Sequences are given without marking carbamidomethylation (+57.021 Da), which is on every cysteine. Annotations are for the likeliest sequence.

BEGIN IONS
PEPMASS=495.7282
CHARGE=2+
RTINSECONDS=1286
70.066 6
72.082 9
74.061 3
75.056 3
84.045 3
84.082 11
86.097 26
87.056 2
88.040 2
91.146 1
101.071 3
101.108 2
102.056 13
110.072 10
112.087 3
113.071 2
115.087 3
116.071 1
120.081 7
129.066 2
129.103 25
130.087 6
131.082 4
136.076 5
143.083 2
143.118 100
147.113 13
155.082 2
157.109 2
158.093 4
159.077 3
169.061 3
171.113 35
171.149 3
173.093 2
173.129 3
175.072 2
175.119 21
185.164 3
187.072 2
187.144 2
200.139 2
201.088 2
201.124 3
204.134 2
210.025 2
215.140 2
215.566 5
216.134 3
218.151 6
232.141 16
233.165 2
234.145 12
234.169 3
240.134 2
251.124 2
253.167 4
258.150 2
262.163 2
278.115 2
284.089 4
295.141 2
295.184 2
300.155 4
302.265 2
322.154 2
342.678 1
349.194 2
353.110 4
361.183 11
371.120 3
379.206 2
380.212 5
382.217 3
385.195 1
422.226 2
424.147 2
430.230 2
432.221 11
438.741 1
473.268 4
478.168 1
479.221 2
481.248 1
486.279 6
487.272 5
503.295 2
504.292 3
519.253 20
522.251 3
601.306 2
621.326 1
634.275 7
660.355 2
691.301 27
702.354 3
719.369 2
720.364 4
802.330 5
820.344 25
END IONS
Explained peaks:
84.05,Imm-E-H2O
86.10,Imm-L/I
88.04,Imm-D
102.06,Imm-E
112.09,Imm-R-NH3
131.08,internal-SA-CO
143.12,a2
157.11,y1-H2O
158.09,y1-NH3
159.08,internal-SA
169.06,internal-EG-H2O
171.11,b2
173.09,internal-AE-CO
175.12,y1
187.07,internal-EG
201.09,internal-AE
232.14,y2
251.12,y5-H2O 2+
300.16,b3
361.18,y3
432.22,y4
519.25,y5
634.28,y6
691.30,y7
802.33,y8-H2O
820.34,y8
Candidates:
#1 GIEGDSAEGR (prob. 0.99)
Monoisotopic mass: 989.4414 Da | Explained intensity: 57% | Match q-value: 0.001 | Source protein: Uncharacterized protein (Esi_0030_0133, D8LKK3) | Location: 597-606 | Organism: Ectocarpus siliculosus | Specificity: one end was not made by the enzyme | Residues whose order the peaks leave open: G1-I2

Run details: The specimen is from Ectocarpus siliculosus. The proteins had been digested by trypsin. Setup: Q Exactive HF-X, HCD.